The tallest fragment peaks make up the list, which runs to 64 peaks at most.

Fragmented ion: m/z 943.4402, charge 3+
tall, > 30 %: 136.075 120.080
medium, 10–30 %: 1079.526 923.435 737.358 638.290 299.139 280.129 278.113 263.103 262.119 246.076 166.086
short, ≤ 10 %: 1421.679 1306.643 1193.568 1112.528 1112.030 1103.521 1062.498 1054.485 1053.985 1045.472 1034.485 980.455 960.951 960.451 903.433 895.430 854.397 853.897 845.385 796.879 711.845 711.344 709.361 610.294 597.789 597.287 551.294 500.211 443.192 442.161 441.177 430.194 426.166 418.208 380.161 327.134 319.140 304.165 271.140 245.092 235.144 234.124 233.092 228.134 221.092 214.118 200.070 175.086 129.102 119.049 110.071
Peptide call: ADKDAHVWGVNLDGNNVNFGVYYNF [confident]
PTMs: none | Molecular formula: C129H178N34O39 | Backbone bonds with an ion: 18 of 24 | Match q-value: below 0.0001 | Measured neutral mass: 2827.299 Da
Peak assignments:
110.071,Imm-H
120.080,Imm-F
136.075,Imm-Y
166.086,y1
214.118,internal VN
228.134,internal NL
262.119,y2-18
263.103,y2-17
271.140,internal GVN
278.113,internal YN
280.129,y2
299.139,internal YY-28
304.165,internal FGV
319.140,internal NFG
327.134,internal YY
418.208,internal VNFG
426.166,y3-17
430.194,b4
441.177,internal YYN
443.192,y3
597.287,b11(2+)
597.789,b11(2+) isotope
610.294,a6
638.290,b6
709.361,a7
711.344,b13(2+)
711.845,b13(2+) isotope
737.358,b7
796.879,b15(2+)
845.385,b16-17(2+)
853.897,b16(2+)
854.397,b16(2+) isotope
903.433,b17(2+)
923.435,b8
960.451,b18(2+)
960.951,b18(2+) isotope
980.455,b9
1053.985,b20-17(2+)
1054.485,b20-17(2+) isotope
1062.498,b20(2+)
1079.526,b10
1103.521,b21-17(2+)
1112.030,b21(2+)
1112.528,b21(2+) isotope
1193.568,b11
1306.643,b12
1421.679,b13

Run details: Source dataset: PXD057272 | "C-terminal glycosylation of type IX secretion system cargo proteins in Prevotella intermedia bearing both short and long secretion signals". The sample analysed here came from Prevotella intermedia ATCC 25611 = DSM 20706. Sample conditions: strain: ATCC 25611; medium: brain-heart infusion and tryptic soy broth with hemin, vitamin K and cysteine; time: 24 h growth. The peptides result from digestion with trypsin. Source instrument: Orbitrap Fusion Lumos.